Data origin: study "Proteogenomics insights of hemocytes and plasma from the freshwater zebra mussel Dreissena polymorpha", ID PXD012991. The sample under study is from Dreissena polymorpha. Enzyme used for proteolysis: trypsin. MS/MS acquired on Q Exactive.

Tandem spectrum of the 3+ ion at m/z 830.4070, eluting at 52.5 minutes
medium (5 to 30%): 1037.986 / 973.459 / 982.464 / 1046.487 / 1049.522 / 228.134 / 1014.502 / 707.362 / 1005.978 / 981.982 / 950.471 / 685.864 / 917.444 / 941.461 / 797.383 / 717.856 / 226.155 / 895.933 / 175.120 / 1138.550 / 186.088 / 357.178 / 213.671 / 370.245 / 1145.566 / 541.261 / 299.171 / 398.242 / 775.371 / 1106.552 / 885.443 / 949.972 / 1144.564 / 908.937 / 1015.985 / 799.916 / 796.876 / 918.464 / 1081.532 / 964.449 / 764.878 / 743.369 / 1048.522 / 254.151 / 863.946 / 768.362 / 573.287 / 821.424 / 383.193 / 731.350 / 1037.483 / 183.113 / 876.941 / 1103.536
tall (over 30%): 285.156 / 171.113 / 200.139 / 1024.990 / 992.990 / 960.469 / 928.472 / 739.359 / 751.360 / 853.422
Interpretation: VANLEEQLDLETK(+43.01)ERNNM(+15.99)QR (confidence 0.30)
Observed mass: 2488.199 Da
What each peak is: {"285.156": "b3", "171.113": "b2", "739.359": "y11++", "853.422": "y13++", "1037.986": "y16-NH3++", "973.459": "y15-NH3++", "1046.487": "y16++", "707.362": "y11-CH4SO++", "981.982": "y15++", "950.471": "y15-CH4SO++ isotope", "917.444": "y14++", "797.383": "y19+++", "175.120": "y1", "357.178": "int(NLE)", "370.245": "a4", "299.171": "int(ANL)", "398.242": "b4", "885.443": "y14-CH4SO++", "949.972": "y15-CH4SO++", "908.937": "y14-NH3++", "796.876": "y12++", "764.878": "y12-CH4SO++", "821.424": "y13-CH4SO++", "1037.483": "y16-H2O++"}